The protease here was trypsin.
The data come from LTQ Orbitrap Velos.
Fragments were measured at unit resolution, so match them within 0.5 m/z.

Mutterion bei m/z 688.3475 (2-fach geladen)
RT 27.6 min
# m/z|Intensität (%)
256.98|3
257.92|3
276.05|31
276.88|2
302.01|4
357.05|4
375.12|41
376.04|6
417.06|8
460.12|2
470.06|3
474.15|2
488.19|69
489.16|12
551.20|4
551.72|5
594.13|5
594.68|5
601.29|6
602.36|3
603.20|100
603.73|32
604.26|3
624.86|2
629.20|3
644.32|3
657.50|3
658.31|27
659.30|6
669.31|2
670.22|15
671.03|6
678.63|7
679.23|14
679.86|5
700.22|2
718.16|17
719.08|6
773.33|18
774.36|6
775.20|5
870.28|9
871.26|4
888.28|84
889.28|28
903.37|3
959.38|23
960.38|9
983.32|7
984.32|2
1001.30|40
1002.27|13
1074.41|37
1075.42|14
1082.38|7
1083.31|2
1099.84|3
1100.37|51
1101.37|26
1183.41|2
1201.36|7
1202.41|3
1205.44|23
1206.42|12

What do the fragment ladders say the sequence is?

Since the precursor at m/z 688.3475 has charge 2+, its neutral mass is 1374.680 Da.

y ions: C-terminus first, starting mass water plus a proton (19.018):
y2 276.05: +257.03 = possibly A + W, or E + K/Q, or R + T (order not shown)
y3 375.12: +99.07 = V
y4 488.19: +113.07 = L/I
y5 601.29: +113.10 = L/I
y6 658.31: +57.02 = G
y7 773.33: +115.02 = D
y? 959.38: +186.05 = possibly W, or A + D, or E + G, or S + V (order not shown)
y? 1074.41: +115.03 = D
y? 1205.44: +131.03 = M
MH+ exceeds the last y ion by 170.25, corresponding to possibly A + V, or G + L/I (order not shown)

The b ladder begins at 1.007 (a proton) and is read from the N-terminus:
b? 302.01: +301.00 = possibly D + W (order not shown)
b? 417.06: +115.05 = D
b? 718.16: +301.10 = possibly D + W (order not shown)
b? 775.20: +57.04 = G
b? 1001.30: +226.10 = possibly E + P, or L/I + L/I (order not shown)
b? 1100.37: +99.07 = V
b? 1201.36: +100.99 = T
Last b -> MH+ - H2O (whole peptide): 156.32 = R

Together the steps give [170.25 Da]MD[186.05 Da]DGLLVTR, with each open stretch written as its mass. Mass does not tell L from I, so L stands for either.

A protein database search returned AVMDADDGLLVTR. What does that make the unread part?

The gap of 170.25 is AV, calculated 170.106.
The gap of 186.05 is AD, calculated 186.064.
Its calculated mass is 1374.681 Da, and the precursor gives 1374.680.

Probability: 0.99
Assigned peaks:
- y2, 276.05
- b3, 302.01
- y3-H2O, 357.05
- y3, 375.12
- y3 13C, 376.04
- b4, 417.06
- a5, 460.12
- b5-H2O, 470.06
- y4, 488.19
- y4 13C, 489.16
- y5, 601.29
- y5 13C, 602.36
- y11²⁺, 603.73
- y6, 658.31
- y6 13C, 659.30
- prec-H2O²⁺, 679.23
- b7-H2O, 700.22
- b7, 718.16
- b7 13C, 719.08
- y7, 773.33
- y7 13C, 774.36
- b8, 775.20
- b9-H2O, 870.28
- b9-H2O 13C, 871.26
- y8 or b9, 888.28
- y9, 959.38
- y9 13C, 960.38
- b10-H2O, 983.32
- b10-H2O 13C, 984.32
- b10, 1001.30
- b10 13C, 1002.27
- y10, 1074.41
- y10 13C, 1075.42
- b11-H2O, 1082.38
- b11-H2O 13C, 1083.31
- b11, 1100.37
- b11 13C, 1101.37
- b12-H2O, 1183.41
- b12, 1201.36
- b12 13C, 1202.41
- y11, 1205.44
- y11 13C, 1206.42